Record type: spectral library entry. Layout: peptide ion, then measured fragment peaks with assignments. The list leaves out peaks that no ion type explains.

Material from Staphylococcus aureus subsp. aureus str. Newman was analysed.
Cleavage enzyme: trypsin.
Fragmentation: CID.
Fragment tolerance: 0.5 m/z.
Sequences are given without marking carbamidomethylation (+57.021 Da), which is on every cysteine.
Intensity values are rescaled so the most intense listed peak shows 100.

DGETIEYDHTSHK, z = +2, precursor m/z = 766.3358
(385.21, 8.0) = b4-18
(435.22, 7.0) = y7-18(2+)
(472.30, 6.2) = y4
(498.14, 9.3) = b5-18
(516.27, 5.9) = b5
(592.33, 9.7) = y5-17
(609.35, 30.8) = y5
(627.18, 11.0) = b6-18
(645.31, 10.0) = b6
(708.71, 31.0) = y12(2+)
(757.55, 100.0) = precursor-18(2+)
(887.39, 25.9) = y7
(888.52, 17.1) = y7 13C
(923.39, 7.4) = b8
(998.43, 15.4) = y8-18
(1016.43, 41.8) = y8
(1060.46, 7.6) = b9
(1111.70, 6.3) = y9-18
(1230.64, 9.2) = y10
(1385.68, 10.9) = b12
Confidence: near certain

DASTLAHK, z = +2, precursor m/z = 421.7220
(130.16, 2.0) = y1-17
(147.12, 6.2) = y1
(159.03, 22.8) = a2
(187.04, 23.7) = b2
(256.01, 4.6) = b3-18
(266.18, 3.0) = y2-18
(274.20, 5.9) = b3
(284.17, 7.0) = y2
(319.77, 12.7) = y6-18(2+)
(328.79, 48.2) = y6(2+)
(355.22, 24.1) = y3
(356.31, 1.5) = y3 13C
(357.18, 7.3) = b4-18
(364.29, 40.0) = y7(2+)
(412.87, 100.0) = precursor-18(2+)
(468.27, 17.0) = y4
(469.38, 3.5) = y4 13C
(470.22, 4.5) = b5-18
(471.31, 1.6) = b5-18 13C
(551.38, 5.5) = y5-18
(569.34, 27.0) = y5
(570.32, 5.9) = y5 13C
(638.43, 6.6) = y6-18
(639.49, 2.3) = y6-18 13C
(656.39, 68.1) = y6
(657.40, 14.0) = y6 13C
(678.37, 2.1) = b7-18
(696.36, 14.3) = b7
(697.30, 3.5) = b7 13C
Confidence: near certain

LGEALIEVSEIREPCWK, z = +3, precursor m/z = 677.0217
(300.14, 3.9) = b3
(371.23, 5.2) = b4
(484.35, 11.4) = b5
(485.36, 2.9) = b5 13C
(597.36, 4.8) = b6
(602.94, 15.4) = y9(2+)
(652.59, 15.3) = y10(2+)
(717.08, 47.5) = y11(2+)
(773.64, 100.0) = y12(2+)
(830.25, 56.2) = y13(2+)
(865.75, 43.5) = y14(2+)
(930.19, 25.1) = y15(2+)
(958.83, 37.5) = y16(2+)
Confidence: near certain

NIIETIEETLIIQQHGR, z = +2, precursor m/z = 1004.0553
(497.21, 17.0) = y4
(553.48, 11.2) = b5-18
(571.24, 11.3) = b5
(608.41, 14.9) = y5-17
(625.43, 62.0) = y5
(626.42, 12.1) = y5 13C
(666.32, 19.3) = b6-18
(738.47, 100.0) = y6
(739.50, 32.1) = y6 13C
(795.54, 11.2) = b7-18
(851.49, 74.2) = y7
(852.58, 27.1) = y7 13C
(890.69, 49.3) = y15(2+)
(964.74, 31.1) = y8
(965.70, 12.8) = y8 13C
(1025.48, 27.2) = b9-18
(1043.58, 13.1) = b9
(1065.69, 45.4) = y9
(1066.66, 17.3) = y9 13C
(1138.68, 44.4) = b10-18
(1156.79, 11.4) = b10
(1194.80, 48.3) = y10
(1195.82, 23.2) = y10 13C
(1251.74, 12.7) = b11-18
(1252.79, 13.3) = b11-17
(1269.69, 34.7) = b11
(1323.89, 74.2) = y11
(1324.83, 44.8) = y11 13C
(1436.94, 22.5) = y12
(1437.89, 15.5) = y12 13C
(1537.91, 21.6) = y13
(1538.93, 20.1) = y13 13C
Confidence: very likely

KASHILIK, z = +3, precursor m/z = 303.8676
(129.16, 4.1) = y1-18
(147.11, 2.1) = y1
(243.77, 9.7) = y4(2+)
(298.26, 100.0) = precursor-18(3+)
(355.74, 2.0) = y6(2+)
(373.38, 11.6) = y3
(374.25, 1.6) = y3 13C
(391.36, 20.9) = y7(2+)
(424.29, 4.1) = b4
(486.40, 3.1) = y4
Confidence: near certain

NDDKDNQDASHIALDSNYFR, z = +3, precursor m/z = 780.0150
(599.40, 7.9) = y4
(611.97, 31.8) = b11-18(2+)
(620.74, 27.5) = b11(2+)
(677.41, 48.0) = b12(2+)
(686.33, 33.2) = y5
(697.52, 20.4) = y12(2+)
(703.78, 43.7) = y18(3+) or b13-18(2+)
(712.81, 23.1) = b13(2+)
(801.30, 25.8) = y6
(826.87, 13.2) = b15(2+)
(876.10, 17.7) = y15(2+)
(914.46, 30.9) = y7
(915.57, 12.6) = y7 13C
(927.67, 7.4) = b17(2+)
(933.64, 48.1) = y16(2+)
(985.50, 100.0) = y8
(986.56, 33.0) = y8 13C
(997.44, 9.9) = y17(2+)
(1055.14, 11.3) = y18(2+)
(1098.58, 30.3) = y9
(1099.60, 15.1) = y9 13C
(1103.55, 11.0) = b10 or y19-18(2+)
Confidence: near certain